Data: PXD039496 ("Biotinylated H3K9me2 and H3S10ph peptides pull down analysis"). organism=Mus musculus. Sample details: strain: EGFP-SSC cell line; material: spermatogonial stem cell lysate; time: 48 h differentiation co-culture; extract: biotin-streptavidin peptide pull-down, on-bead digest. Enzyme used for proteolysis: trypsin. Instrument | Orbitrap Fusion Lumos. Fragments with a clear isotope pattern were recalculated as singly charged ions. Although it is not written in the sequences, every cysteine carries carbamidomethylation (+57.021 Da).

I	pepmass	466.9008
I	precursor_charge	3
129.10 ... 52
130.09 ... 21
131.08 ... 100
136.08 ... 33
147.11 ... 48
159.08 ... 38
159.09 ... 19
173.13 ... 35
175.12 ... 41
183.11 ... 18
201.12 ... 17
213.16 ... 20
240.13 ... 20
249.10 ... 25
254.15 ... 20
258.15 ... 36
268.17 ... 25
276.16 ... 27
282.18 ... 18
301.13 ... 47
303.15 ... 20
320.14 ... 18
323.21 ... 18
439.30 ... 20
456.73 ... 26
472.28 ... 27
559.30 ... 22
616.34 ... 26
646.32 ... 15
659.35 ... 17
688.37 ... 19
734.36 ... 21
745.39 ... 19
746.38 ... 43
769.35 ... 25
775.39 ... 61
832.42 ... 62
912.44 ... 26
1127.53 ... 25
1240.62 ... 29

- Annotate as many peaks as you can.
  129.10 → y1-H2O+
130.09 → y1-NH3+
131.08 → a2+
147.11 → y1+
159.08 → b2+
254.15 → b3-H2O+
258.15 → y2-H2O+
276.16 → y2+
456.73 → y8++
472.28 → y4+
775.39 → y7+
912.44 → y8+
1127.53 → y10+
1240.62 → y11+

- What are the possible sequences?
    SALNTHSESPVEK | 99%

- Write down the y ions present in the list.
  y1, y2, y4, y7, y8, y10 and y11.

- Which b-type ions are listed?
  b2.